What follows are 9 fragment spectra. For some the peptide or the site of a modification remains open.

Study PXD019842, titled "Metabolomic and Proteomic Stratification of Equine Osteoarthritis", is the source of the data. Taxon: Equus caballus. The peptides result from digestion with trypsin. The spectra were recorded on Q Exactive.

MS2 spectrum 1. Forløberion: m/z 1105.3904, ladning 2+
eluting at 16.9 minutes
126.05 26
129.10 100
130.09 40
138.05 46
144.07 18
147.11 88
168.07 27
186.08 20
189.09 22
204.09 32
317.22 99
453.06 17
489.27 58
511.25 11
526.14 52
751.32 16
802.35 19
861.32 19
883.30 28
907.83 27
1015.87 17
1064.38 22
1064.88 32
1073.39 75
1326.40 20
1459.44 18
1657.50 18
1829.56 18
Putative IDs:
#1 DTDGDGKGDAC(+57.02)DDDM(+15.99)DGDGIK plus a sodium ion in place of a proton (+21.982 Da), site not determined [0.40]
Matched peaks: 129.10 is y1-H2O | 130.09 is y1-NH3 | 147.11 is y1 | 317.22 is y3 | 489.27 is y5 | 526.14 is b5 | 751.32 is y7 | 802.35 is y8-CH4SO | 883.30 is b9 | 1073.39 is precursor-CH4SO++ | 1326.40 is b13-H2O | 1459.44 is b14 | 1657.50 is b16-CH4SO | 1829.56 is b18-CH4SO

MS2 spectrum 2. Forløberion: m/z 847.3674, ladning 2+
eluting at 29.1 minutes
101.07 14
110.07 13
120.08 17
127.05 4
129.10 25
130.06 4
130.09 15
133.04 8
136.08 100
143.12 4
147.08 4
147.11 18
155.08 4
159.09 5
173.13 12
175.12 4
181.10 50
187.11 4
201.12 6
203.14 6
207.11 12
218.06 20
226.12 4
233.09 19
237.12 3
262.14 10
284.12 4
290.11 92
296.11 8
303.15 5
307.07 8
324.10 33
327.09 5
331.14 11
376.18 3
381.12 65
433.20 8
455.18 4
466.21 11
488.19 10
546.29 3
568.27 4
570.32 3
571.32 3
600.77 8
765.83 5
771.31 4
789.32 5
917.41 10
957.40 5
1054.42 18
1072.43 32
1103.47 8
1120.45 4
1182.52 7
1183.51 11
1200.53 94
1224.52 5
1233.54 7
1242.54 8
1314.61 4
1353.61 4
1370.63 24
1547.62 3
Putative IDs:
#1 YC(+57.02)GLPGEYWLGNDK with a sodium ion in place of a proton (+21.982 Da) (unlocalised) [0.90]
Protein match: Fibrinogen beta chain (FGB, F6PH38)
Matched peaks: 129.10 is y1-H2O | 130.09 is y1-NH3 | 133.04 is imm(C(cam)) | 136.08 is imm(Y) | 147.11 is y1 | 155.08 is internal PG | 159.09 is imm(W) | 218.06 is internal C(+57.02)G | 262.14 is y2 | 296.11 is a2 | 324.10 is b2 | 331.14 is internal C(+57.02)GL | 376.18 is y3 | 381.12 is b3 | 433.20 is y4 | 546.29 is y5 | 600.77 is y10++ | 765.83 is y13++ | 1103.47 is y9 | 1182.52 is y10-H2O | 1183.51 is y10-NH3 | 1200.53 is y10 | 1353.61 is y12-NH3 | 1370.63 is y12 | 1547.62 is b13

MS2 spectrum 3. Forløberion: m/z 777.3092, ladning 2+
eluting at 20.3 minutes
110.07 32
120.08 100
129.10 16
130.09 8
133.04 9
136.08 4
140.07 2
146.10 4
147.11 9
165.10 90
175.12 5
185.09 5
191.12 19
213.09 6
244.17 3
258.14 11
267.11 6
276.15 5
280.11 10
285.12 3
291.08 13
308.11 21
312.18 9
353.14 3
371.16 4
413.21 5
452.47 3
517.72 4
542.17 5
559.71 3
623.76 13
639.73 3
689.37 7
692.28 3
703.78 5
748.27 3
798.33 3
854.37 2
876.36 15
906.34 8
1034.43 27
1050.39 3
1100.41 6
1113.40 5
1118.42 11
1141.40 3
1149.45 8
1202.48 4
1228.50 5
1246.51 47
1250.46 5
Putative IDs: unknown

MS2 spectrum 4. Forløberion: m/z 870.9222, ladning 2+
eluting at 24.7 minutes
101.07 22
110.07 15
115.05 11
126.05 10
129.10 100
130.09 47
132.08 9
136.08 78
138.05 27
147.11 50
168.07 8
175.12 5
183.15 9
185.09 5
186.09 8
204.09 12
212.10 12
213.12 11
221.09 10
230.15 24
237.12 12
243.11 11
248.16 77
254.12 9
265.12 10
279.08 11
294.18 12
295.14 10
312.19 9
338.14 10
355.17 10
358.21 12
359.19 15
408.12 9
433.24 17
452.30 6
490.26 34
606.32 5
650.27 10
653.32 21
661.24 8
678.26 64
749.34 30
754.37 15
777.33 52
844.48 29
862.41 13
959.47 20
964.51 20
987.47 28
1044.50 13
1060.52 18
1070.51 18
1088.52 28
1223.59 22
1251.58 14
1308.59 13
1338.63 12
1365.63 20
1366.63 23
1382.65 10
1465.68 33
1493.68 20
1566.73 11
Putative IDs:
#1 C(+39.99)YTNRVPLTYGGQTK [0.70]
Matched peaks: 101.07 is imm(Q) | 115.05 is internal GG | 129.10 is y1-H2O | 130.09 is y1-NH3 | 136.08 is imm(Y) | 147.11 is y1 | 186.09 is internal GQ | 221.09 is internal YG | 230.15 is y2-H2O | 237.12 is internal YT-CO | 243.11 is internal GGQ | 248.16 is y2 | 265.12 is internal YT | 279.08 is a2 | 294.18 is internal PLT-H2O | 312.19 is internal PLT | 358.21 is y3-H2O | 359.19 is y3-NH3 | 408.12 is b3 | 433.24 is y4 | 490.26 is y5 | 650.27 is a5 | 653.32 is y6 | 661.24 is b5-NH3 | 678.26 is b5 | 749.34 is a6 | 754.37 is y7 | 777.33 is b6 | 862.41 is precursor-NH3++ | 959.47 is a8 | 964.51 is y9 | 987.47 is b8 | 1060.52 is a9 | 1070.51 is b9-H2O | 1088.52 is b9 | 1223.59 is a10 | 1251.58 is b10 | 1308.59 is b11 | 1365.63 is b12 | 1366.63 is b12 iso1 | 1465.68 is a13 | 1493.68 is b13

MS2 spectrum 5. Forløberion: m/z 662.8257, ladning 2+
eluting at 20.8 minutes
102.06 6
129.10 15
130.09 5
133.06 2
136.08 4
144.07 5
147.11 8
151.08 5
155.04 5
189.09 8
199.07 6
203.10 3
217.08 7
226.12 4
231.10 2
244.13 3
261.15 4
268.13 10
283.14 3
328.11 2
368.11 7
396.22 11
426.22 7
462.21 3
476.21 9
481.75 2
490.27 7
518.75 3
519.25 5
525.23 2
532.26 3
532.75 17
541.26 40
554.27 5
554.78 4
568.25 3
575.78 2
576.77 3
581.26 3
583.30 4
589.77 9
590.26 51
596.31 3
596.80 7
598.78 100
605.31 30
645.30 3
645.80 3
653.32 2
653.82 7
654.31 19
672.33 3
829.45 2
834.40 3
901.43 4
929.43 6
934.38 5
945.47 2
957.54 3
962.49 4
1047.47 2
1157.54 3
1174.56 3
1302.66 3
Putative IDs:
#1 DTEGLRQELNK + a sodium ion in place of a proton (+21.982 Da) (site open) [0.90]
Protein match: Apolipoprotein A-I (APOA1, A0A9L0RR06)
Matched peaks: 102.06 is imm(E) | 129.10 is y1-H2O | 130.09 is y1-NH3 | 147.11 is y1 | 189.09 is a2 | 199.07 is b2-H2O | 217.08 is b2 | 244.13 is y2-NH3 | 261.15 is y2 | 328.11 is b3-H2O | 476.21 is b8++ | 481.75 is y8-NH3++ | 490.27 is y8++ | 532.75 is b9++ | 554.78 is y9++ | 581.26 is b10-NH3++ | 589.77 is b10++ | 596.31 is y10-H2O++ | 596.80 is y10-NH3++ | 605.31 is y10++ | 653.32 is y5 | 653.82 is precursor-H2O++ | 654.31 is precursor-NH3++ | 672.33 is b6 | 934.38 is b8-NH3 | 962.49 is y8-NH3 | 1047.47 is b9-NH3

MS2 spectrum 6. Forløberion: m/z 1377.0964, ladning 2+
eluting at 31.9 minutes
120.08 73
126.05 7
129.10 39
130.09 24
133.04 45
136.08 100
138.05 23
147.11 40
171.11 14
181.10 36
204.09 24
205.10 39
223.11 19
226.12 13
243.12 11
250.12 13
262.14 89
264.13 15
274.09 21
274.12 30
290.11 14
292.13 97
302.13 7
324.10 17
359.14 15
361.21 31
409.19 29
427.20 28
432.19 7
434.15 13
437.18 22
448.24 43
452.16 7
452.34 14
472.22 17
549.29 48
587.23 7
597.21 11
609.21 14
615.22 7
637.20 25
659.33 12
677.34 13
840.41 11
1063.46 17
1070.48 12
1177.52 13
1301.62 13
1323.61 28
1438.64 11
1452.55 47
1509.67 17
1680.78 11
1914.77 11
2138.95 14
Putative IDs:
#1 FGSYC(+57.02)PTTC(+57.02)GIADFLSNYQTSVDK with a sodium ion in place of a proton (+21.982 Da) (unlocalised) [0.90]
Protein match: Fibrinogen gamma chain (FGG, F6W2Y1)
Matched peaks: 120.08 is imm(F) | 129.10 is y1-H2O | 130.09 is y1-NH3 | 133.04 is imm(C(cam)) | 136.08 is imm(Y) | 147.11 is y1 | 171.11 is internal GI | 205.10 is b2 | 262.14 is y2 | 264.13 is a3 | 274.12 is b3-H2O | 292.13 is b3 | 302.13 is internal SVD | 324.10 is internal YC(+57.02) | 359.14 is internal C(+57.02)PT | 361.21 is y3 | 432.19 is internal TC(+57.02)GI | 437.18 is b4-H2O | 448.24 is y4 | 549.29 is y5 | 587.23 is a5 | 597.21 is b5-H2O | 615.22 is b5 | 659.33 is y6-H2O | 677.34 is y6 | 840.41 is y7 | 1301.62 is y11 | 1438.64 is y12 | 1452.55 is b13 | 1509.67 is y13 | 2138.95 is y19

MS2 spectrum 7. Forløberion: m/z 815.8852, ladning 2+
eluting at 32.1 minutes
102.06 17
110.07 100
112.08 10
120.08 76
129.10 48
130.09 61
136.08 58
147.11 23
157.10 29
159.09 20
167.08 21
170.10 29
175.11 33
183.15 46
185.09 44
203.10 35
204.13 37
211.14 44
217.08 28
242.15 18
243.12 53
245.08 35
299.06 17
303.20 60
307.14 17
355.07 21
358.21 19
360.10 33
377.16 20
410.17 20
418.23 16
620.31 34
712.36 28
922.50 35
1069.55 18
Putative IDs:
#1 TTDEDFPLFFD(+57.02)VK [0.25]
#2 TTDEDFPLFFDVK(+57.02) [0.05]
The doubt is over which residue is modified.
Matched peaks, assuming the first: 102.06 is imm(E) | 120.08 is imm(F) | 129.10 is y1-H2O | 130.09 is y1-NH3 | 147.11 is y1 | 175.11 is a2 | 185.09 is b2-H2O | 203.10 is b2 | 358.21 is internal FPL | 360.10 is internal DED | 418.23 is y3 | 712.36 is y5 | 922.50 is y7

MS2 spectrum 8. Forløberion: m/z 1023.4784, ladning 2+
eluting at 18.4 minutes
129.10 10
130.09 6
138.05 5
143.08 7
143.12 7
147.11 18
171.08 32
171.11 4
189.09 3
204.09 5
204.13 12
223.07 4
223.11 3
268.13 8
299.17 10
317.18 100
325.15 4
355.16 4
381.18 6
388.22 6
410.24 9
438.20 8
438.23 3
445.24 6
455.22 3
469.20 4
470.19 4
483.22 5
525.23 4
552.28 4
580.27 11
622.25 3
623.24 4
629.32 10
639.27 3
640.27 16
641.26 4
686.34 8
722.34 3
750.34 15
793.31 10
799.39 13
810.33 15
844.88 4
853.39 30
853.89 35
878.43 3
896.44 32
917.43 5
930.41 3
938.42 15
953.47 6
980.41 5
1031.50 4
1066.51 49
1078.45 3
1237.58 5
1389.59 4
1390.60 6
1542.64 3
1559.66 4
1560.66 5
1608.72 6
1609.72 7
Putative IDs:
#1 GLP(+15.99)GPP(+15.99)GSNGNP(+15.99)GPP(+15.99)GPSGAP(+15.99)GK [0.75]
Matched peaks: 129.10 is y1-H2O | 130.09 is y1-NH3 | 143.08 is internal P(+15.99)G-CO | 143.12 is a2 | 147.11 is y1 | 171.08 is internal P(+15.99)G | 171.11 is b2 | 204.13 is y2 | 268.13 is internal P(+15.99)GP | 299.17 is y3-H2O | 317.18 is y3 | 325.15 is internal GPP(+15.99)G | 355.16 is internal PP(+15.99)GS | 381.18 is internal P(+15.99)GPP(+15.99) | 388.22 is y4 | 410.24 is a5 | 438.20 is internal P(+15.99)GPP(+15.99)G | 438.23 is b5 | 445.24 is y5 | 469.20 is internal PP(+15.99)GSN | 483.22 is internal P(+15.99)GPSGA | 525.23 is internal P(+15.99)GPP(+15.99)GS | 629.32 is y7 | 686.34 is y8 | 799.39 is y9 | 844.88 is y19-NH3++ | 853.39 is y19++ | 853.89 is y19++ iso1 | 878.43 is y10-H2O | 896.44 is y10 | 938.42 is y21++ | 953.47 is y11 | 1066.51 is y12 | 1237.58 is y14 | 1608.72 is y18 | 1609.72 is y18 iso1

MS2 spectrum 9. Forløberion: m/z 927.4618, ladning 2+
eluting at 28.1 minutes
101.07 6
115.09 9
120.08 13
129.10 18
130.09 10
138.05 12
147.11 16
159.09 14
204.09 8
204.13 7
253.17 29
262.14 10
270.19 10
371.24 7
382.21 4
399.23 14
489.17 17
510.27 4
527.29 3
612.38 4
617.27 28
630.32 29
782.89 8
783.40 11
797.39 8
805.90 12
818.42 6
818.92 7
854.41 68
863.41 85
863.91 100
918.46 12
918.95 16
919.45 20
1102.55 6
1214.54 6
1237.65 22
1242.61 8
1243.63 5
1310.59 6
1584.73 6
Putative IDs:
#1 LREQLGPVTQDFWDK + a sodium ion in place of a proton (+21.982 Da) (site open) [0.40]
Matched peaks: 101.07 is imm(Q) | 120.08 is imm(F) | 129.10 is y1-H2O | 130.09 is y1-NH3 | 147.11 is y1 | 159.09 is imm(W) | 253.17 is b2-NH3 | 270.19 is b2 | 371.24 is a3 | 382.21 is b3-NH3 | 399.23 is b3 | 510.27 is b4-NH3 | 527.29 is b4 | 617.27 is y4 | 854.41 is b14++ | 918.46 is precursor-H2O++ | 918.95 is precursor-NH3++ | 919.45 is precursor-NH3++ iso1 | 1214.54 is y10 | 1237.65 is b11 | 1310.59 is y11-NH3 | 1584.73 is y13